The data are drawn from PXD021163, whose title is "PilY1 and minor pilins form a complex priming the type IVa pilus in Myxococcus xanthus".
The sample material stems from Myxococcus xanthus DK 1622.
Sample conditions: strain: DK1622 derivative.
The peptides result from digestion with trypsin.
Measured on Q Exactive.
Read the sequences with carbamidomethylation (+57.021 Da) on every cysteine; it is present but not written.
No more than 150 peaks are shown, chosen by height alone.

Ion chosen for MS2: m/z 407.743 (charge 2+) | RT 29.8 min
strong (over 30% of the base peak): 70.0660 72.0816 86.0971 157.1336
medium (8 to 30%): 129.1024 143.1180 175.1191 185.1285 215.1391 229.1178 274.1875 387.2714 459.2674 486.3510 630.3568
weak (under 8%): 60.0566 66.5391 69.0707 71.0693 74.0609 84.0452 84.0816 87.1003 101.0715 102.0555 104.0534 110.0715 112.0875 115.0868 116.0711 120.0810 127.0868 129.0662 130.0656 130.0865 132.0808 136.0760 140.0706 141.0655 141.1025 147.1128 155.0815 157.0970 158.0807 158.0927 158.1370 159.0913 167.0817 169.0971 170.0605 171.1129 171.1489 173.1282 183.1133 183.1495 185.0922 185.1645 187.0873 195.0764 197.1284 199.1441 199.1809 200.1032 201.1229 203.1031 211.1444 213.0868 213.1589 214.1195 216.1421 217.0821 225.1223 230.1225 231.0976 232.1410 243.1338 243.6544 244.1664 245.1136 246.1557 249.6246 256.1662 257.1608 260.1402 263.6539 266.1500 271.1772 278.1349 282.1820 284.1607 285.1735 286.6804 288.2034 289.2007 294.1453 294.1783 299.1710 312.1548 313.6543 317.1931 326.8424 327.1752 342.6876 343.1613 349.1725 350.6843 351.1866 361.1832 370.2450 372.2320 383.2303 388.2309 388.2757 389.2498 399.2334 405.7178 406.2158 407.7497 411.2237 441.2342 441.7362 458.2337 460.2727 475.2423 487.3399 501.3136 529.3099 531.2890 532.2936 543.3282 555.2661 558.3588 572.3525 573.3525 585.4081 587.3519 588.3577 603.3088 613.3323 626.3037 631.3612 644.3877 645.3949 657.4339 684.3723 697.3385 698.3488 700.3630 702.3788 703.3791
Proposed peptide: LAENVIR
Assignment confidence: likely
Other candidates: none found
Peak identities: 86.10 = imm L/I, 72.08 = imm V, 157.13 = a_2, 175.12 = y_1, 630.36 = y_5, 387.27 = y_3, 185.13 = b_2, 102.06 = imm E, 288.20 = y_2, 84.05 = imm E-H2O, 631.36 = y_5 M+1, 185.16 = internal VI-CO, 684.37 = y_6-NH3, 501.31 = y_4, 213.16 = internal VI, 87.10 = imm L/I M+1, 158.09 = y_1-NH3, 112.09 = imm R-NH3, 158.14 = a_2 M+1, 271.18 = y_2-NH3, 370.25 = y_3-NH3, 342.69 = y_6-NH3++, 214.12 = internal NV, 613.33 = y_5-NH3, 343.16 = internal ENV, 399.23 = parent-NH3++, 388.28 = y_3 M+1